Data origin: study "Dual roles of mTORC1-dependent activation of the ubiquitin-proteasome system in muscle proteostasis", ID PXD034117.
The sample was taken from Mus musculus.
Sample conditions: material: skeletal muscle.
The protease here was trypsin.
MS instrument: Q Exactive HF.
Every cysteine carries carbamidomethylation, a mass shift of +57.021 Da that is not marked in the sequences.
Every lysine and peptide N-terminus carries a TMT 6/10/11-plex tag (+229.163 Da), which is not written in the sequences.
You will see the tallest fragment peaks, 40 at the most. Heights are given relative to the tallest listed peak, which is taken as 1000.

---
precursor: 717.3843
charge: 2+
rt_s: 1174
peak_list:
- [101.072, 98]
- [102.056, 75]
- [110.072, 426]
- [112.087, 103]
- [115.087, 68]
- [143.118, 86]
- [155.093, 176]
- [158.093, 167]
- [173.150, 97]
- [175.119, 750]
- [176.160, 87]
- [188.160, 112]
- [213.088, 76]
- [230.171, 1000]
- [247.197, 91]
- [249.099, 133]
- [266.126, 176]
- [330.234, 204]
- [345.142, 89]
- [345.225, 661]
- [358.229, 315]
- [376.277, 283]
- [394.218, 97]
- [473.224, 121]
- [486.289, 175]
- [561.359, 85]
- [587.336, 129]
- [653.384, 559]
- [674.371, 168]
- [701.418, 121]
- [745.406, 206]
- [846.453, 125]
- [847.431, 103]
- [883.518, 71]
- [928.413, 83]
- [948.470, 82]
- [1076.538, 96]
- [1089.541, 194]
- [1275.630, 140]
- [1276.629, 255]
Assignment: QQTSATQDAVR, probability 0.99
PTMs: only the fixed ones
Chemical formula: C55[13C]4H101N18[15N]O22
Theoretical neutral mass: 1432.7473 Da
Explained intensity: 58%
Cleavages seen: 8 of 10
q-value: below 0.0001
Precursor neutral mass: 1432.754 Da
Residues whose order the peaks leave open: Q7-D8, A9-V10
Fragment annotation:
101.072 → Q immonium
112.087 → R-NH3 immonium
158.093 → y(1)-NH3
175.119 → y(1)
230.171 → cleaved tag
330.234 → a(1)
345.142 → internal TQD
345.225 → y(3)
358.229 → b(1)
486.289 → b(2)
587.336 → b(3)
674.371 → b(4)
745.406 → b(5)
846.453 → b(6)
847.431 → y(8)
948.470 → y(9)
1076.538 → y(10)
1089.541 → b(8)